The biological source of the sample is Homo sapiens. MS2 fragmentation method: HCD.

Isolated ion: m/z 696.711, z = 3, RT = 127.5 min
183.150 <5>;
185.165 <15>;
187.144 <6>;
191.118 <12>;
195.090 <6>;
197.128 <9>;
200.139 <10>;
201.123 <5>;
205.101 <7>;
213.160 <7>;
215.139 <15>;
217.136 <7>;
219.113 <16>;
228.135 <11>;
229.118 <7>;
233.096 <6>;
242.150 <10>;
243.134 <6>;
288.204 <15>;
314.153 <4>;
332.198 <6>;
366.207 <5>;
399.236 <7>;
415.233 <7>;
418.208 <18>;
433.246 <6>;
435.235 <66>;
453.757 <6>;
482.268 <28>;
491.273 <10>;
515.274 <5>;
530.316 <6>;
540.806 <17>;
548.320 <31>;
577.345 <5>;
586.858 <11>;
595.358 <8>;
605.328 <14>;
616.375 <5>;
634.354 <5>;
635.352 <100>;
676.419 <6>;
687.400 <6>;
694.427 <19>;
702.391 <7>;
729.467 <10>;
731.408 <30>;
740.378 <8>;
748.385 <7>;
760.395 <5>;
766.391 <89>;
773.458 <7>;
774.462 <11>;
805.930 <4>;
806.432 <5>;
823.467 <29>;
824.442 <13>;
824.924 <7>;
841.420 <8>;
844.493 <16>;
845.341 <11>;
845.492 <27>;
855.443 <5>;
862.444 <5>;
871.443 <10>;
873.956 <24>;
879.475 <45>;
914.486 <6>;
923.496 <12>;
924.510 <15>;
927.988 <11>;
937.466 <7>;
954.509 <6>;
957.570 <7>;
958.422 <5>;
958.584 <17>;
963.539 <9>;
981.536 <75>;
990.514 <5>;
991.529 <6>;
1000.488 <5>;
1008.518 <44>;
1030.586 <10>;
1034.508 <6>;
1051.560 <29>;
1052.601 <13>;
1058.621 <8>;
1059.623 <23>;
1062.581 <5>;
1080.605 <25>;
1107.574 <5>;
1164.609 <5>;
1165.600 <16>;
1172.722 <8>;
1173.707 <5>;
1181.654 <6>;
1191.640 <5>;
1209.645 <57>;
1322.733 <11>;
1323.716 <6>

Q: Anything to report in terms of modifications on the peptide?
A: No, none to report.

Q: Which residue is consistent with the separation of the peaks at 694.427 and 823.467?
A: Difference 129.040, in line with glutamate (E) (residue mass 129.043).

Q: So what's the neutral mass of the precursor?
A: The value is 2087.111 Da, the product of (m/z − 1.00728) and 3.

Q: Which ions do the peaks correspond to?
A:
435.235 → y3+
548.320 → y4+
635.352 → y5+
766.391 → y6+
879.475 → y7+
1008.518 → y8+
1164.609 → y10+
923.496 → y16++
243.134 → b2+
399.236 → b3+
595.358 → b5+
694.427 → b6+
823.467 → b7+
924.510 → b8+
981.536 → b9+
491.273 → b9++
1080.605 → b10+
540.806 → b10++
1209.645 → b11+
605.328 → b11++
1322.733 → b12+
418.208 → y3-NH3+
748.385 → y6-H2O+
862.444 → y7-NH3+
990.514 → y8-H2O+
914.486 → y16-H2O++
191.118 → b3-H2O++
577.345 → b5-H2O+
676.419 → b6-H2O+
453.757 → b8-H2O++
482.268 → b9-H2O++
1191.640 → b11-H2O+
215.139 → a2+
1181.654 → a11+
197.128 → internal PV
201.123 → internal SL
229.118 → internal VE

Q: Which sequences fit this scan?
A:
  ELRPVVETGVELMSLPYR: 99%

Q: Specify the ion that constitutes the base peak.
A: Peak m/z 635.352 -> y5+: the last 5 residues (SLPYR), charge 1+.

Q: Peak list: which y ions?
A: y3, y4, y5, y6, y7, y8, y10 and y16.

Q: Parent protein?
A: Chromatin assembly factor 1 subunit B (CHAF1B, Q13112), residues 299 to 316.